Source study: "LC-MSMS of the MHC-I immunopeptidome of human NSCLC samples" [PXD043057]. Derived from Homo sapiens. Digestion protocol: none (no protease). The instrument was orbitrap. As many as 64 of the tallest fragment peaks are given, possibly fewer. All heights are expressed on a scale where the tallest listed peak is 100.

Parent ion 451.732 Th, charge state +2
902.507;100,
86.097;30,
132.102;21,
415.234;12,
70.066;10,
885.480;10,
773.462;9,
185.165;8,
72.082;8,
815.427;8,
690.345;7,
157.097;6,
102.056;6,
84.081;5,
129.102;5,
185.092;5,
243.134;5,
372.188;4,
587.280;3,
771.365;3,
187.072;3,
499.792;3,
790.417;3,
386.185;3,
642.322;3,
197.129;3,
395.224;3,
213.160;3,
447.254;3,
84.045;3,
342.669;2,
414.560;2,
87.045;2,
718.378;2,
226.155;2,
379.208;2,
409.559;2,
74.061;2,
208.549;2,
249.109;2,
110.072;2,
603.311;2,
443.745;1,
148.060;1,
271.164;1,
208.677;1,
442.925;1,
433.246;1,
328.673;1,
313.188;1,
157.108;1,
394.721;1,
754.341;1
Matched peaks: 132.102 y1 +I | 718.378 y7 | 815.427 y8 +P | 185.092 b2 +SP | 313.188 b3 +K | 642.322 b7 | 771.365 b8 +E | 386.185 b8++ | 243.134 y2-H2O | 754.341 b8-NH3 | 157.097 a2 | 70.066 immonium P | 84.045 immonium E-H2O | 84.081 immonium K-NH3 | 86.097 immonium L/I | 102.056 immonium E
Sequence: SPKQGSGEI (0.95); or SPNSKQEL (0.05)
Another sequence also explains some of the peaks.
Monoisotopic mass: 901.4505 Da; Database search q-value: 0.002; Taxon: Homo sapiens; Precursor neutral mass: 901.449 Da; Order not fixed by the main ion series: Q4-G7